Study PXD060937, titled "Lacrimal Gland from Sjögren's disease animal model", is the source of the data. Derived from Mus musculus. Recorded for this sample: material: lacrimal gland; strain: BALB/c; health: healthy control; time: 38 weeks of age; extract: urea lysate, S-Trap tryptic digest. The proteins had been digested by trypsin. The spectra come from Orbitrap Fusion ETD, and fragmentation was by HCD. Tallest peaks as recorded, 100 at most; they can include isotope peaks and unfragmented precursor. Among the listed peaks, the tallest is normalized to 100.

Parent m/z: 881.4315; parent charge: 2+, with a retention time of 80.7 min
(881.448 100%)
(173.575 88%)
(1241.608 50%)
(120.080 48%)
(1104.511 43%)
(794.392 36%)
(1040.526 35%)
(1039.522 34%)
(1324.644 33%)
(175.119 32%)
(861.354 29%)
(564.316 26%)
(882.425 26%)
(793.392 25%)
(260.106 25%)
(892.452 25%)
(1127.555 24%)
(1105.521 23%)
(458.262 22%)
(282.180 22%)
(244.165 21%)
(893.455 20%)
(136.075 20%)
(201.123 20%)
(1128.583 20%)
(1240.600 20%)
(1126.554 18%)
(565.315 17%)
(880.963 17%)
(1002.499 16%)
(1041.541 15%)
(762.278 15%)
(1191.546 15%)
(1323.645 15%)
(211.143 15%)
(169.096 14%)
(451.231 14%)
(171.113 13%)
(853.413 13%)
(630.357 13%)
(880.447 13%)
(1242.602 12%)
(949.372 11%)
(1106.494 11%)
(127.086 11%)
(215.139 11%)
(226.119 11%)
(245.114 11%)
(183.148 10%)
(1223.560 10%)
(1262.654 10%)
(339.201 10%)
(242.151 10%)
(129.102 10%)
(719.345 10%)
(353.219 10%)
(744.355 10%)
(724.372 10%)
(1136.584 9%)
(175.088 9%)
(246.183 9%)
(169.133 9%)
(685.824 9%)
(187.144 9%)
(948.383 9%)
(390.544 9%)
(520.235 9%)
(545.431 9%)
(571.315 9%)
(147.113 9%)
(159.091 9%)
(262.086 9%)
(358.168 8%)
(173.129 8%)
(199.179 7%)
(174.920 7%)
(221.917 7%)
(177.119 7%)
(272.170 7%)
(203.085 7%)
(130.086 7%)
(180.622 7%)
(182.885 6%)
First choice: APLAFASPPGC[+45.9877]MVMVPK
Chance of being right: 90%
Next best: nothing close
Molecular formula: C79H128N18O19S4
Precursor mass error: -0.1 ppm
Share of listed intensity explained: 16%
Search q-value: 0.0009
Species: Mus musculus
Precursor neutral mass: 1760.848 Da
Order not fixed by the main ion series: A1-P2, F5-A6, P8-V15
What each peak is: 147.113 y1 +K; 244.165 y2 +P; 1104.511 y10; 1191.546 y11 +S; 169.096 b2 +AP; 282.180 b3 +L; 353.219 b4 +A; 571.315 b6 +FA; 129.102 y1-H2O; 130.086 y1-NH3; 120.080 F immonium; 1105.521 y10 M+1